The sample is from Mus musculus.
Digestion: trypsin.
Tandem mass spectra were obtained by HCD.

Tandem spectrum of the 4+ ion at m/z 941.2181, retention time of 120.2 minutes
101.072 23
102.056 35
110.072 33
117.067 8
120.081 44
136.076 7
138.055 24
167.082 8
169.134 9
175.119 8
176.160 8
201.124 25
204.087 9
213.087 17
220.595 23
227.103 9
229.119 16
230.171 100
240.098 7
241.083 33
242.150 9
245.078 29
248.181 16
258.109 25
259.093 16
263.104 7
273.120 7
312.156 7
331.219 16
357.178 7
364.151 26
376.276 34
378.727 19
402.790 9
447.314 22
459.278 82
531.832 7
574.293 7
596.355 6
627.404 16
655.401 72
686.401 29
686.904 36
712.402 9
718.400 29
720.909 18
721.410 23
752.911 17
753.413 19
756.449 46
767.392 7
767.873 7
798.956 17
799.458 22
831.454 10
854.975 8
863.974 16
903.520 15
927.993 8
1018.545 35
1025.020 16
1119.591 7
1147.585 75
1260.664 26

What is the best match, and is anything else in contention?
(tmt)-TQPVTFDEIQEVEEEGVS(ph)PM(ox)EEEK(tmt)AK(tmt)
Reliability: 0.99

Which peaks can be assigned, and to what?
376.276 (y(1)+); 447.314 (y(2)+); 402.790 (y(3)++); 531.832 (y(5)++); 596.355 (y(6)++); 718.400 (y(8)++); 331.219 (b(1)+); 459.278 (b(2)+); 655.401 (b(4)+); 756.449 (b(5)+); 903.520 (b(6)+); 1018.545 (b(7)+); 1147.585 (b(8)+); 1260.664 (b(9)+); 686.401 (y(8)-CH4SO++); 752.911 (y(9)-H3PO4++); 627.404 (a(4)+); 1119.591 (a(8)+); 357.178 (QEV internal); 364.151 (TFD internal); 101.072 (immonium Q); 102.056 (immonium E); 120.081 (immonium F); 230.171 (whole tag); 686.904 (y(8)-CH4SO++ M+1); 753.413 (y(9)-H3PO4++ M+1)

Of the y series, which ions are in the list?
y1, y2, y3, y5, y6 and y8.

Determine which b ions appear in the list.
b1, b2, b4, b5, b6, b7, b8 and b9.

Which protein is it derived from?
Uncharacterized protein C11orf96 homolog (Ag2, Q3UPL5), residues 179 to 204 (shared; other genes: 1).